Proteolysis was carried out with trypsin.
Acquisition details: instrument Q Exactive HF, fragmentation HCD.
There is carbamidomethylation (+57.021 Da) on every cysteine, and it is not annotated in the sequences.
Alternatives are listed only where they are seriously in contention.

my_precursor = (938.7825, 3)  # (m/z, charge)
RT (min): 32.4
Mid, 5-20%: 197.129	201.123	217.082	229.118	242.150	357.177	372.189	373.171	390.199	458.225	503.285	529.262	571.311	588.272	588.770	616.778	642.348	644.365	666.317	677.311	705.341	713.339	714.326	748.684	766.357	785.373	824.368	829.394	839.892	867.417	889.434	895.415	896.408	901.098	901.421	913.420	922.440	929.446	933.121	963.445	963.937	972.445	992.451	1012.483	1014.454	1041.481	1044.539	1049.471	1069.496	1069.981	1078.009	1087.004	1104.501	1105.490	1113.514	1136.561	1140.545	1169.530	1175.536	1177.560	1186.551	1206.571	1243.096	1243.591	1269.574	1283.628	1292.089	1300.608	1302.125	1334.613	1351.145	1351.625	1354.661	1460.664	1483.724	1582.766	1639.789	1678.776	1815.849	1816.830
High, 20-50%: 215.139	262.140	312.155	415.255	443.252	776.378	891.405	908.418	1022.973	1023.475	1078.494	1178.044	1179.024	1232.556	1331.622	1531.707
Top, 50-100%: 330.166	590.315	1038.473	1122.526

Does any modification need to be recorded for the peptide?
No, there is none to report.

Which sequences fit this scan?
1. ITDLQAQTQHFAEVGHFDADSLQDK (high)

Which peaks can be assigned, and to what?
b3 = 330.166 | y20++ = 1122.526 | y9 = 1038.473 | y5 = 590.315 | y11 = 1232.556 | y18++ isotope = 1023.475 | b3-H2O = 312.155 | y21-NH3++ = 1178.044 | y8 = 891.405 | y19-NH3++ = 1078.494 | y7 = 776.378 | y18++ = 1022.973 | y2 = 262.140 | y14 = 1531.707 | a4 = 415.255 | b2 = 215.139 | y16++ = 908.418 | y12 = 1331.622 | b4 = 443.252 | y20-H2O++ = 1113.514 | y3 = 390.199 | y23++ = 1300.608 | y10 = 1175.536 | y10++ isotope = 588.770 | internal TDLQ = 458.225 | y21++ = 1186.551 | y15 = 1678.776 | internal SL = 201.123 | y10++ = 588.272 | y21-H2O++ = 1177.560 | y22++ isotope = 1243.591 | internal LQ = 242.150 | y19++ = 1087.004 | y13 = 1460.664 | internal DLQ = 357.177 | y17-NH3++ = 963.937 | y3-H2O = 372.189 | b13 = 1483.724 | b5 = 571.311 | y3-NH3 = 373.171 | y15++ = 839.892 | y6 = 705.341 | internal DL = 229.118 | y12++ = 666.317 | b6 = 642.348 | b15 = 1639.789 | y19-H2O++ = 1078.009 | y17++ = 972.445 | y16 = 1815.849 | y11++ = 616.778 | b2-H2O = 197.129 | y24++ = 1351.145 | y4 = 503.285 | y22++ = 1243.096 | b12 = 1354.661 | internal TD = 217.082 | y18-NH3++ = 1014.454 | y17-H2O++ = 963.445 | precursor-NH3+++ = 933.121 | b11 = 1283.628 | b20-NH3++ = 1104.501 | b10 = 1136.561 | y14++ = 766.357 | b24++ = 1334.613 | y23-NH3++ = 1292.089